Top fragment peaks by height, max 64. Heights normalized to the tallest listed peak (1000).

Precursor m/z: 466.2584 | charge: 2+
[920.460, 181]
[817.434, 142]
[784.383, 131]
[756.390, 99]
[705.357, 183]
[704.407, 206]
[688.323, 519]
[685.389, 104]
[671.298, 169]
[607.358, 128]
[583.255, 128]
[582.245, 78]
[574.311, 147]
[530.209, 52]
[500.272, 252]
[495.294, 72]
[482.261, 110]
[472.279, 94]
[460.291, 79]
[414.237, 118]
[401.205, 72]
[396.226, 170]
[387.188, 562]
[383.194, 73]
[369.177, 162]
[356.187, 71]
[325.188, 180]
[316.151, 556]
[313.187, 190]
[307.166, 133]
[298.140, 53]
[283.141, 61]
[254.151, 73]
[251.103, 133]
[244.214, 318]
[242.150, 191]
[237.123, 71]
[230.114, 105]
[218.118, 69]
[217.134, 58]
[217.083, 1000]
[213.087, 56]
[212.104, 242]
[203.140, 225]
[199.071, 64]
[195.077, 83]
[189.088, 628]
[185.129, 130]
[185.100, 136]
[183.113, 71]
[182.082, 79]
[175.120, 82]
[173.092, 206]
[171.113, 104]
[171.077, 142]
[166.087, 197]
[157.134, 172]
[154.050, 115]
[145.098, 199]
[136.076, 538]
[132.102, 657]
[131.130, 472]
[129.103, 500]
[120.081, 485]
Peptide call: SEVALQTAL
Probability correct: 99%
PTMs: none
Chemical formula: C40H70N10O15
Intensity explained: 37%
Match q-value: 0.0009
Precursor neutral mass: 930.502 Da
Stretches of unproven order: S1-E2, Q6-T7
Identified fragments: 132.102: y1, 185.129: y2-H2O, 189.088: a2, 199.071: b2-H2O, 203.140: y2, 217.083: b2, 298.140: b3-H2O, 313.187: int ALQ, 316.151: b3, 369.177: b4-H2O, 387.188: b4, 414.237: y4-H2O, 472.279: a5, 482.261: b5-H2O, 500.272: b5

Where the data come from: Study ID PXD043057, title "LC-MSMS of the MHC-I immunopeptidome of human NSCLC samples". The sample under study is from Homo sapiens. Conditions of this sample: material: lung tumor tissue; clinical group: non-small cell lung carcinoma; extract: MHC class I immunoprecipitation (W6/32), eluted peptides. Enzyme field: none; sample not digested. Mass spectrometer: orbitrap.